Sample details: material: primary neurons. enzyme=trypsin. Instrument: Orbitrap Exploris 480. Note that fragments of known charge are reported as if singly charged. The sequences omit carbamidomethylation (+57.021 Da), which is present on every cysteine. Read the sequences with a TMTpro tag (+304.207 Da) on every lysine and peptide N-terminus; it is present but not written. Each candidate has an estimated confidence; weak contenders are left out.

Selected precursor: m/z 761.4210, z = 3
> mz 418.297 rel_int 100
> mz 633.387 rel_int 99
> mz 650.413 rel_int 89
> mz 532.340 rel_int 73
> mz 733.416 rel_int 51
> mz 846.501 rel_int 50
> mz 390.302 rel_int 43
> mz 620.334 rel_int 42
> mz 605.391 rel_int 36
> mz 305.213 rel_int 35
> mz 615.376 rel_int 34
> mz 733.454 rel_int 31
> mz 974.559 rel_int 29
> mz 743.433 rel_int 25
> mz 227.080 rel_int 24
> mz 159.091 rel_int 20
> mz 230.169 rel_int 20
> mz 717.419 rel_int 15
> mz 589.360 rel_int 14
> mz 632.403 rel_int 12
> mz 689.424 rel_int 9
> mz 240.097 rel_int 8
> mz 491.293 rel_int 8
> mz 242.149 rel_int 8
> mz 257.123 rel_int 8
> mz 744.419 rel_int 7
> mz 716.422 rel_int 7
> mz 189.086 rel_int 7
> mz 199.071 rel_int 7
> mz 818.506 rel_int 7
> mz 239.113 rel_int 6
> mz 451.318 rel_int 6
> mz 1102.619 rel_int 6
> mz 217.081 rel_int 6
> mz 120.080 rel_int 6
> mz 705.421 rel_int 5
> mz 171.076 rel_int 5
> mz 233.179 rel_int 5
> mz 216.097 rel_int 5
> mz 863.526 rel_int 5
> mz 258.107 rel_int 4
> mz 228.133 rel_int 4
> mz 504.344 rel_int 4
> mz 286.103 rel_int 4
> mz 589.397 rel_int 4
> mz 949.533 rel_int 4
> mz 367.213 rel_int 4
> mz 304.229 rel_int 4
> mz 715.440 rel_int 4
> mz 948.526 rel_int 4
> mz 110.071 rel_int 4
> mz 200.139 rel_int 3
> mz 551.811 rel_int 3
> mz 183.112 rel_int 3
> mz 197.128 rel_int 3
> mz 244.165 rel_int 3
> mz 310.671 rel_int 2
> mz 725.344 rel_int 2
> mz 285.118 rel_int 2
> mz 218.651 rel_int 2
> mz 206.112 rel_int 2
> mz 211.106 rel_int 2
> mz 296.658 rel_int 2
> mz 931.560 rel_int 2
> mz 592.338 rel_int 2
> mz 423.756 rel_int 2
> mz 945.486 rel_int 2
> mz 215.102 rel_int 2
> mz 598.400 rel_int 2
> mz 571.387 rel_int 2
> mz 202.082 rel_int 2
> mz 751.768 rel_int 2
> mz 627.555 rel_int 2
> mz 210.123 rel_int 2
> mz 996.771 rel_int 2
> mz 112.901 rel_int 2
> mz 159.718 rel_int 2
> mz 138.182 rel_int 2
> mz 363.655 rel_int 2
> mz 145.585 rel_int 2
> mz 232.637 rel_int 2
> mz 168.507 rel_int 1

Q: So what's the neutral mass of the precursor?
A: 2281.241 Da; that is (m/z − 1.00728) times 3.

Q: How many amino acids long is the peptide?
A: It contains 13 residues.

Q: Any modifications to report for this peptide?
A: No, none.

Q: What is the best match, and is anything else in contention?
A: WELLQQLDLNNCK [99%]

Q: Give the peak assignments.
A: {"y1": 451.318, "b1": 491.293, "b2": 620.334, "b3": 733.416, "b4": 846.501, "b5": 974.559, "b6": 1102.619, "a2": 592.338, "a3": 705.421, "a4": 818.506, "imm W": 159.091, "whole tag": 305.213}